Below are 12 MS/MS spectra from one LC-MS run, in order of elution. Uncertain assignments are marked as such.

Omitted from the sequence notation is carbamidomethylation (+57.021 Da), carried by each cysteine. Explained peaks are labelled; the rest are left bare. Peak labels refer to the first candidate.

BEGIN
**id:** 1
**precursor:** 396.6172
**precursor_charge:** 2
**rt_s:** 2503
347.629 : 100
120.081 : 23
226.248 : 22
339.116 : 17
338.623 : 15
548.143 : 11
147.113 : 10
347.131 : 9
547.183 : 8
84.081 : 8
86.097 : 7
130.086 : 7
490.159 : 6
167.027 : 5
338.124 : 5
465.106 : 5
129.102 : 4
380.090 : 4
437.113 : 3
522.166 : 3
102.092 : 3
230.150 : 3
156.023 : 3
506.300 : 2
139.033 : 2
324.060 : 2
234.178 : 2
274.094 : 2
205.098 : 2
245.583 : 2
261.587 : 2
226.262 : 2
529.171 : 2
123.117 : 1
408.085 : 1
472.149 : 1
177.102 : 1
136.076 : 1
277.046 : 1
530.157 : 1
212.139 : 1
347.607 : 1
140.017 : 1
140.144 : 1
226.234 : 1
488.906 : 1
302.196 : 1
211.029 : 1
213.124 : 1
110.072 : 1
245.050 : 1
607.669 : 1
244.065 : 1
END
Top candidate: not identified
Precursor neutral mass: 791.220 Da

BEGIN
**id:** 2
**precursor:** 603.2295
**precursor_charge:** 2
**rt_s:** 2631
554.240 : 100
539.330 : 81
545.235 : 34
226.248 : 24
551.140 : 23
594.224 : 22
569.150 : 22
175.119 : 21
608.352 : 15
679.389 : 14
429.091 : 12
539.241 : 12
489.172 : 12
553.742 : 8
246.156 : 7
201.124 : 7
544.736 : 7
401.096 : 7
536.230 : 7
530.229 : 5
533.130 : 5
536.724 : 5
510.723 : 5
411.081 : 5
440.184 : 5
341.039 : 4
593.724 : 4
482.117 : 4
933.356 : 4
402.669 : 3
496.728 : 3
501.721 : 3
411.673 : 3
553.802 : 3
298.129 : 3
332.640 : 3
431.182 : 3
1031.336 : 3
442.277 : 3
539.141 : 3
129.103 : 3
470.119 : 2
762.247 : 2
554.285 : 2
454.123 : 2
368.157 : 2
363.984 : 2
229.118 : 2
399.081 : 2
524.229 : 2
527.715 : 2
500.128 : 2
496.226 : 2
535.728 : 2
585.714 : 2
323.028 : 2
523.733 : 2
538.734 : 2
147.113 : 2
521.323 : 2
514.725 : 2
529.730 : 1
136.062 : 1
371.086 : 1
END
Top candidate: no peptide assigned
Precursor neutral mass: 1204.444 Da

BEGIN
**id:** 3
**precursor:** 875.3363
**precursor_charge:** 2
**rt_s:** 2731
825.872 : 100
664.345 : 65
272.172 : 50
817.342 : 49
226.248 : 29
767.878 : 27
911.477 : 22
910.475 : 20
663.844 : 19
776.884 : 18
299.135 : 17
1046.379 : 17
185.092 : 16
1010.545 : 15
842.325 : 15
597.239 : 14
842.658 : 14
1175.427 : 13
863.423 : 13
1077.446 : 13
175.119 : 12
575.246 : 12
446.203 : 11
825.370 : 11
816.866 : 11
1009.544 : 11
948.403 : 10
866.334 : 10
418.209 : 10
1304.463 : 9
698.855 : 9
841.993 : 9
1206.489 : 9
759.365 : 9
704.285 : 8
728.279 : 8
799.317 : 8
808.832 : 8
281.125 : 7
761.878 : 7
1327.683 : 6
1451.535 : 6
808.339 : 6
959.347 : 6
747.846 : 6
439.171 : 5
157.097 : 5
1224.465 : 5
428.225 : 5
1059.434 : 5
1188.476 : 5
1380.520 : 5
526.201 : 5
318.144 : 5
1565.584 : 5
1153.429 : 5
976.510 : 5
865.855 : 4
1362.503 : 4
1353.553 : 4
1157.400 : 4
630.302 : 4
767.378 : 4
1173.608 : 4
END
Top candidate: not identified
Precursor neutral mass: 1748.658 Da

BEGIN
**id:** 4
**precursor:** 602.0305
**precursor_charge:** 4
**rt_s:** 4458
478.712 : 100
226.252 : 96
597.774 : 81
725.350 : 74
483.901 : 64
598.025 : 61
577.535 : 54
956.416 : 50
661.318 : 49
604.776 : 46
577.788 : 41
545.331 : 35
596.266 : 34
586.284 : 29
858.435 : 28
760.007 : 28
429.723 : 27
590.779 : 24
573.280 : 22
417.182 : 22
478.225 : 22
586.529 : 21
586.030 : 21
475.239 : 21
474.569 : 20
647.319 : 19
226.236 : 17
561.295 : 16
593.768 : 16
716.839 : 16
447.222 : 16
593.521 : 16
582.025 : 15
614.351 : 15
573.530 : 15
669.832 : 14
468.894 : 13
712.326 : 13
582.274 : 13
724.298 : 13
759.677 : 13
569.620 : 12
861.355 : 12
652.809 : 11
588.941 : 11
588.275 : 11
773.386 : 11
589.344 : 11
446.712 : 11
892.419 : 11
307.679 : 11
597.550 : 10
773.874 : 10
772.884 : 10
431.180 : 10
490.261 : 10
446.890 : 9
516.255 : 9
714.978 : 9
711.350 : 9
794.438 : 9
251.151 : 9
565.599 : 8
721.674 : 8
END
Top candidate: no peptide assigned
Precursor neutral mass: 2404.093 Da

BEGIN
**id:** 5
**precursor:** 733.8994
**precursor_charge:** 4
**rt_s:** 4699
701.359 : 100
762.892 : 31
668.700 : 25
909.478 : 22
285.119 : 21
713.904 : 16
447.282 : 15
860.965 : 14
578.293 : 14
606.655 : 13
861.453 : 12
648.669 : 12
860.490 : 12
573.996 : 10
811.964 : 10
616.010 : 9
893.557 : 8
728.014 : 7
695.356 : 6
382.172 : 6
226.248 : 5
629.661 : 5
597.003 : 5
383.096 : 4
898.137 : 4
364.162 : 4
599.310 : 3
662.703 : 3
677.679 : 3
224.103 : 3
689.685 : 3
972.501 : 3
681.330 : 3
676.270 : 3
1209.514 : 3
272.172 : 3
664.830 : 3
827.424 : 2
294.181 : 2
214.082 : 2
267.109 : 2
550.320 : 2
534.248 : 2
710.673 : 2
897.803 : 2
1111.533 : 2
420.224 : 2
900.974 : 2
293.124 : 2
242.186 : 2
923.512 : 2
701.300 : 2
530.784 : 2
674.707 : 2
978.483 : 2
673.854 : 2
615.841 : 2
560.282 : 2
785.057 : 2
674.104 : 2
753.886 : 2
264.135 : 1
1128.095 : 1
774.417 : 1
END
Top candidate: unassigned
Precursor neutral mass: 2931.568 Da

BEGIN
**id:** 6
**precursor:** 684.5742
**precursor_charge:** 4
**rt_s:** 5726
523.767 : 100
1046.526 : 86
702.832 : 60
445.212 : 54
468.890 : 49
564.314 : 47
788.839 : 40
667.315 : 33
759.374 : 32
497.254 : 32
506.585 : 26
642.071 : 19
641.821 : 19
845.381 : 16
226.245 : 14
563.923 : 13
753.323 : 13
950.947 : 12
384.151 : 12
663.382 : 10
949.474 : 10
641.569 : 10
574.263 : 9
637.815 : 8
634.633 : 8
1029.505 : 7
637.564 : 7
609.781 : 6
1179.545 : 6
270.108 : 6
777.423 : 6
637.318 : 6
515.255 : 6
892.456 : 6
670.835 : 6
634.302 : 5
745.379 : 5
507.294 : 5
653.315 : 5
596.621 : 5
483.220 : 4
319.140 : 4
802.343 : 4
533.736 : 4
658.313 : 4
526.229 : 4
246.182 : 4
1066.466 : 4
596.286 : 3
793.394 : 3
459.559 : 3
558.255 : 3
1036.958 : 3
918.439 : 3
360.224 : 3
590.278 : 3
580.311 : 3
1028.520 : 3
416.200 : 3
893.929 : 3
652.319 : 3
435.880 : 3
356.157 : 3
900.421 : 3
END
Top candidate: not identified
Precursor neutral mass: 2734.268 Da

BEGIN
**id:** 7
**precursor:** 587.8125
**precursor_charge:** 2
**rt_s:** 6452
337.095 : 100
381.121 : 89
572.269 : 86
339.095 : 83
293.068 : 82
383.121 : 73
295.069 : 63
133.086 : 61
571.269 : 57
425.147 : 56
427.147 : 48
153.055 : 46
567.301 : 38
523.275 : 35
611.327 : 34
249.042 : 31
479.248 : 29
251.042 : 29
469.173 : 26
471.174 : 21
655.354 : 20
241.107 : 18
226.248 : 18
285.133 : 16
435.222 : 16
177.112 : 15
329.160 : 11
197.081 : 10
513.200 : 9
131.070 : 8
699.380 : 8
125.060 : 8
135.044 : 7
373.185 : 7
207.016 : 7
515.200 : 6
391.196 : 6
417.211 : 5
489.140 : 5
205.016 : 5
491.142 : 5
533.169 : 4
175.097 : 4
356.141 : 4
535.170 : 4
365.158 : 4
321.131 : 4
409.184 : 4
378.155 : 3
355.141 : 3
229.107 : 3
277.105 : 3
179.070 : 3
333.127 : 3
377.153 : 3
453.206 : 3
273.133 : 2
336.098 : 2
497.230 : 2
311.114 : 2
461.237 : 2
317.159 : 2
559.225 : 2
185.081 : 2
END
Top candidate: no confident match
Precursor neutral mass: 1173.610 Da

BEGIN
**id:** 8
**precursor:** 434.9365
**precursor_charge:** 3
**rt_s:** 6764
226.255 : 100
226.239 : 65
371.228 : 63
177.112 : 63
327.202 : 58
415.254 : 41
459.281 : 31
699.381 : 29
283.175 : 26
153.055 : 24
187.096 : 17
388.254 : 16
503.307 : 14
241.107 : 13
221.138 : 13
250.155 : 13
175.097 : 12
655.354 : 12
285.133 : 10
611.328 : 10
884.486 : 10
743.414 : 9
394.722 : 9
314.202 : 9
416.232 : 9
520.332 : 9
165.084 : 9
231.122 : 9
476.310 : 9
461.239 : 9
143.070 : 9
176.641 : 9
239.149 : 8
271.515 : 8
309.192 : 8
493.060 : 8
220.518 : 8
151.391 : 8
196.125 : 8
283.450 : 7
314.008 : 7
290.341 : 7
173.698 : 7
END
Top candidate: no confident match
Precursor neutral mass: 1301.788 Da

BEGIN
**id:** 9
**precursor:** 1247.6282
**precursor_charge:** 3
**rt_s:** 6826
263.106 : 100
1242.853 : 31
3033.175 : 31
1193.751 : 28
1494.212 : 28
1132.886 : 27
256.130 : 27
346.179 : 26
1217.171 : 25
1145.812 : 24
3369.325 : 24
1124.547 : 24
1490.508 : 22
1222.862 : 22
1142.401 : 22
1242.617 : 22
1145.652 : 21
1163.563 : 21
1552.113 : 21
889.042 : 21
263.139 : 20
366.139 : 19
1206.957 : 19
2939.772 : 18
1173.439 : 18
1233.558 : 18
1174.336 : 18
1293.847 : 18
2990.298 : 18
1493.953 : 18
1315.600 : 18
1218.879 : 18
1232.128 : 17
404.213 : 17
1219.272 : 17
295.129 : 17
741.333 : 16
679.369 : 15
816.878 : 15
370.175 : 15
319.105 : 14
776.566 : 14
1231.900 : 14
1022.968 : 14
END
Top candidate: unassigned
Precursor neutral mass: 3739.863 Da

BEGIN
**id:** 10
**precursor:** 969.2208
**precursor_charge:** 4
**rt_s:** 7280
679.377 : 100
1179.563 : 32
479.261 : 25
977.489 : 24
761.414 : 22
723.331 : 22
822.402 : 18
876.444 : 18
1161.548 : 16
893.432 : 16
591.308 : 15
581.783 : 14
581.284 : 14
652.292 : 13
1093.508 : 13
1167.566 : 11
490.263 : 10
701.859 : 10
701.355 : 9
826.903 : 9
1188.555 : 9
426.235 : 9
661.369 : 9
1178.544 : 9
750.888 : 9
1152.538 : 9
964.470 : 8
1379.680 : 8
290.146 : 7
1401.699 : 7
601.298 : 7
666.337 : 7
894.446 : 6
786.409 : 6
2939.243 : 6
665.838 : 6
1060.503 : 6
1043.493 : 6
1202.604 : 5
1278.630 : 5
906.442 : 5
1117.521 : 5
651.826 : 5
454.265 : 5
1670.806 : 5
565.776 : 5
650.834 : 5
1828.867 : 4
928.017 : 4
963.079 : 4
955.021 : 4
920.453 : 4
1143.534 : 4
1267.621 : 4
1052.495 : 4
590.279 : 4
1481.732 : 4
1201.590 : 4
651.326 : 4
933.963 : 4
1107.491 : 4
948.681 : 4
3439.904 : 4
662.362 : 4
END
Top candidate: unassigned
Precursor neutral mass: 3872.854 Da

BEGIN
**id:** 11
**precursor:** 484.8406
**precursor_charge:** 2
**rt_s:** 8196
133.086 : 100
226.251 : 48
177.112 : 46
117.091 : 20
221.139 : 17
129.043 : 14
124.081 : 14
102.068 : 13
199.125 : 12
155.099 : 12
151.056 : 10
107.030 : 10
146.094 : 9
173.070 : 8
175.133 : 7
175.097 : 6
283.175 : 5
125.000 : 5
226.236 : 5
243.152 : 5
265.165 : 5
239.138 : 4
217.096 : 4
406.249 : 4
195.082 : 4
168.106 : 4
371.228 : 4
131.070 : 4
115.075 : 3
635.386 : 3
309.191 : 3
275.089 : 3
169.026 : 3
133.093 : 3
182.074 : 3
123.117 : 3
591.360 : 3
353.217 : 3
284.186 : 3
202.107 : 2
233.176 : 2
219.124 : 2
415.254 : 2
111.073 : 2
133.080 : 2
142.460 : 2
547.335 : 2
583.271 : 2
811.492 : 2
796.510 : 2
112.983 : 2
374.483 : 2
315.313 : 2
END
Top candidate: unassigned
Precursor neutral mass: 967.667 Da

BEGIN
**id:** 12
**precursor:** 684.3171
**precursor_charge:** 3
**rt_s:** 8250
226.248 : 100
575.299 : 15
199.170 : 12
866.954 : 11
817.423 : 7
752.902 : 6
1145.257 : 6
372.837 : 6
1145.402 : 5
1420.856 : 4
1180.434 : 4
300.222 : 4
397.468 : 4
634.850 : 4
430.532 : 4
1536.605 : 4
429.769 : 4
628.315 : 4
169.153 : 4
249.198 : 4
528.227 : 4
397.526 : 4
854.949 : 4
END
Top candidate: unidentified
Precursor neutral mass: 2049.929 Da

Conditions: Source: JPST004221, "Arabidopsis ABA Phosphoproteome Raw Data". The sample material stems from Arabidopsis thaliana. Sample details: strain: Col-0; genotype: wild type; material: shoot; treatment: abscisic acid (ABA); dose: 50 µM; time: 90 min; extract: phosphopeptide enrichment (HAMMOC). Proteins were proteolysed with trypsin. Instrument = Q Exactive; fragmentation = HCD.